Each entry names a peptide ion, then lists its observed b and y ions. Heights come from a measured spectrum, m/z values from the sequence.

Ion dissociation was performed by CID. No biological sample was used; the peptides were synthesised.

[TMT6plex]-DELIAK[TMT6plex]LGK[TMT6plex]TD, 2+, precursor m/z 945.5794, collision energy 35
345.197 15 b1
474.240 29 b2
560.361 8 y6++
564.855 6 b6++
587.324 34 b3
592.350 7 y3
595.879 11 y7++
621.397 3 b7++
649.372 37 y4
649.908 14 b8++
652.421 10 y8++
700.408 35 b4
708.963 9 y9++
762.456 37 y5
771.445 16 b5
773.484 100 y10++
828.537 81 b9++
879.061 51 b10++
1119.714 22 y6
1128.703 34 b6
1190.751 40 y7
1241.787 20 b7
1298.808 6 b8
1303.835 15 y8
1416.919 9 y9
1545.962 10 y10

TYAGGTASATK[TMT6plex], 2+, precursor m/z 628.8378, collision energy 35
265.118 12 b2
336.155 8 b3
376.276 50 y1
393.177 4 b4
404.242 2 y6++
432.753 7 y7++
450.198 4 b5
461.264 11 y8++
477.323 100 y2
496.782 59 y9++
548.361 60 y3
551.246 15 b6
578.314 4 y10++
622.283 5 b7
635.393 65 y4
706.430 47 y5
709.315 12 b8
780.352 26 b9
807.477 14 y6
864.499 16 y7
881.400 12 b10
921.520 21 y8
992.557 14 y9

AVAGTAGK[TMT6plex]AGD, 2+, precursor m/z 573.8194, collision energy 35
171.113 2 b2
242.150 8 b3
262.103 3 y3
299.171 2 b4
374.214 4 y6++
400.219 10 b5
424.737 6 y7++
443.271 54 b8++
453.248 59 y8++
471.256 31 b6
478.790 72 b9++
488.767 100 y9++
507.301 49 b10++
528.278 9 b7
538.301 6 y10++
619.361 13 y4
676.383 75 y5
747.420 36 y6
848.468 8 y7
885.536 10 b8
905.489 8 y8
976.526 5 y9

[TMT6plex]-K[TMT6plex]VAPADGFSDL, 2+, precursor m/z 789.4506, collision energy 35
463.315 3 b5++
520.829 100 b6++
549.340 9 b7++
587.428 5 b1
622.874 18 b8++
666.390 14 b9++
686.497 7 b2
724.315 59 y7
757.534 19 b3
821.368 11 y8
892.405 3 y9
925.624 3 b5
1040.651 6 b6
1097.672 2 b7
1244.740 2 b8

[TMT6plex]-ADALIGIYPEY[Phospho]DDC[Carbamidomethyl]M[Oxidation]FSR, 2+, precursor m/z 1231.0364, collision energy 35
409.219 1 y3
416.234 35 b2
487.271 22 b3
556.255 2 y4
600.355 41 b4
713.440 63 b5
716.285 31 y5
770.461 52 b6
789.767 3 y11++
831.312 20 y6
846.310 2 y12++
874.820 2 y13++
883.545 93 b7
931.362 5 y14++
946.339 8 y7
987.904 4 y15++
1023.423 3 y16++
1046.608 100 b8
1080.936 5 y17++
1143.661 13 b9
1189.369 36 y8
1272.704 8 b10
1318.412 7 y9
1415.464 60 y10
1515.733 14 b11
1578.528 48 y11
1630.760 18 b12
1691.612 7 y12
1745.787 21 b13
1748.633 44 y13
1861.717 11 y14
1905.818 3 b14
1974.801 5 y15

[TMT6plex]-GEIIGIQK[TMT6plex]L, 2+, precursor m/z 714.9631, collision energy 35
287.192 6 b1
416.234 57 b2
489.360 24 y2
529.318 61 b3
617.418 40 y3
642.402 65 b4
649.416 95 b8++
699.424 33 b5
730.502 13 y4
787.524 100 y5
812.508 36 b6
900.608 70 y6
940.567 25 b7
1013.692 38 y7
1142.735 9 y8

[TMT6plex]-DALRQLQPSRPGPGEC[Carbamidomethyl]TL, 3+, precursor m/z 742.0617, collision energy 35
343.213 14 b4++
345.197 24 b1
393.180 6 y3
407.243 6 b5++
416.234 12 b2
463.785 6 b6++
527.814 41 b7++
529.318 20 b3
576.340 6 b8++
585.782 8 y11++
619.856 8 b9++
649.812 4 y12++
676.297 18 y6
685.419 14 b4
697.907 45 b10++
706.354 47 y13++
746.433 2 b11++
774.944 4 b12++
813.478 2 b5
823.470 2 b13++
830.371 43 y8
848.433 4 y15++
851.981 4 b14++
904.975 6 y16++
916.502 12 b15++
926.562 6 b6
940.494 100 y17++
986.472 4 y9
1054.621 14 b7
1073.504 4 y10
1170.557 45 y11
1238.705 2 b9
1298.616 4 y12
1411.700 6 y13
1539.758 4 y14

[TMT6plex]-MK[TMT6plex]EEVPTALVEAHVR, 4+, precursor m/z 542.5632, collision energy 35
175.119 2 y1
206.127 2 y3++
241.645 3 y4++
274.187 4 y2
306.167 3 y5++
355.701 9 y6++
359.738 1 b2++
411.246 14 y3
412.243 12 y7++
424.259 2 b3++
447.761 3 y8++
482.283 23 y4
483.928 6 y13+++
488.781 24 b4++
498.285 2 y9++
586.841 2 b6++
596.346 1 y11++
611.326 49 y5
632.022 9 b13+++
637.365 18 b7++
665.045 8 b14+++
672.883 100 b8++
710.394 26 y6
729.426 84 b9++
778.960 13 b10++
823.478 4 y7
843.481 6 b11++
879.000 2 b12++
894.516 2 y8